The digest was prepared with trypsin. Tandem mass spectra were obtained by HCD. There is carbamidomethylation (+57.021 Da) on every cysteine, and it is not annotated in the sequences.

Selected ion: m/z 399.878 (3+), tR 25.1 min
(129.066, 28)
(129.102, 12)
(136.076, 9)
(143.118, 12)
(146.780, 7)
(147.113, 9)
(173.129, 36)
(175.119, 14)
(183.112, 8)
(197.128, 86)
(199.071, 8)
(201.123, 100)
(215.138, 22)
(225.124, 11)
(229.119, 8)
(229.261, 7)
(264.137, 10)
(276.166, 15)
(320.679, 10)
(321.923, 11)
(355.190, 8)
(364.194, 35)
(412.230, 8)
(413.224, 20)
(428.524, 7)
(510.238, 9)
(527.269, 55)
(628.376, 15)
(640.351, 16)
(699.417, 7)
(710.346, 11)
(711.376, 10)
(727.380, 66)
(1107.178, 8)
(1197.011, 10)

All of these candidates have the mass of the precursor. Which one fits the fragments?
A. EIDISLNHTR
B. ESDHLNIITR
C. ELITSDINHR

A, sequence EIDISLNHTR. Matched ions (b and y): 9 for A, 2 for B and 1 for C.

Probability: 0.99
Identified fragments: {"y(1)": 175.119, "y(2)": 276.166, "y(3)": 413.224, "y(4)": 527.269, "y(4)++": 264.137, "y(5)": 640.351, "y(5)++": 320.679, "y(6)": 727.380, "y(6)++": 364.194, "y(4)-NH3": 510.238, "y(6)-H2O++": 355.190, "b(2)-H2O": 225.124, "a(2)": 215.138, "int. IS-CO": 173.129, "int. IS-H2O": 183.112, "int. IS": 201.123, "int. ID": 229.119}